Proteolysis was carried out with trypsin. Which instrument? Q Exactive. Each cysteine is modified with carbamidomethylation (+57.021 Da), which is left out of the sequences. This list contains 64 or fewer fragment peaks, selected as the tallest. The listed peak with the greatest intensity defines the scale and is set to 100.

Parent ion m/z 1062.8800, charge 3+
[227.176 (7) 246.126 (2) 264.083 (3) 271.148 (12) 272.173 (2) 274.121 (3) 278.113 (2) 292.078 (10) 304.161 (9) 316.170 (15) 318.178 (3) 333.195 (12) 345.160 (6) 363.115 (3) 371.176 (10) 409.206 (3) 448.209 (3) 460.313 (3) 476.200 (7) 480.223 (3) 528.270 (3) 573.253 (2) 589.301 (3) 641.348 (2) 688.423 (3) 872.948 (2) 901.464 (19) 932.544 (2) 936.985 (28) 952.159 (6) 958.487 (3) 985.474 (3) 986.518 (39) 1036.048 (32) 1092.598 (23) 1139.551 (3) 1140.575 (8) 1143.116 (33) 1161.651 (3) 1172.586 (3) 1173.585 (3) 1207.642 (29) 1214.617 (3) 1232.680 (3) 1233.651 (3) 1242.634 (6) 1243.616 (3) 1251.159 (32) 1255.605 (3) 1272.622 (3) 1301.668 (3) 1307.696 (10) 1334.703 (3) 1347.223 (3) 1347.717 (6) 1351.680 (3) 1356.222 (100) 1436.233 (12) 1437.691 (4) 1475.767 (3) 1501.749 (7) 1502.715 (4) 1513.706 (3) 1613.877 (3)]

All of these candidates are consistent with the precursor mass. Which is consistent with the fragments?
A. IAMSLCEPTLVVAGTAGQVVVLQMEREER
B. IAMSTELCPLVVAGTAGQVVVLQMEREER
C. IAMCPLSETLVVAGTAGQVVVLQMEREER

C, sequence IAMCPLSETLVVAGTAGQVVVLQMEREER.

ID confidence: confident
Fragment annotation: internal MC-28 = 264.083; internal MC = 292.078; y2 = 304.161; b3 = 316.170; internal AMC = 363.115; internal CPL = 371.176; b4 = 476.200; y7-18^2 = 480.223; internal PLSET = 528.270; b5 = 573.253; y4 = 589.301; internal PLSETL = 641.348; y15^2 = 872.948; y16^2 = 901.464; y17^2 = 936.985; y18^2 = 986.518; y19^2 = 1036.048; y20^2 = 1092.598; y21^2 = 1143.116; y9-17 = 1172.586; y9-17 isotope = 1173.585; y22^2 = 1207.642; y23-17^2 = 1242.634; y23^2 = 1251.159; y24^2 = 1307.696; y25-18^2 = 1347.223; y25-17^2 = 1347.717; y25^2 = 1356.222; y26^2 = 1436.233; y27^2 = 1501.749
Another precursor seems to contribute: EASFSENEAQTMIDILLSK (2+, m/z 1063.52): y4 = 460.313; y6 = 688.423; y8 = 932.544; y10 = 1161.651; y13 = 1475.767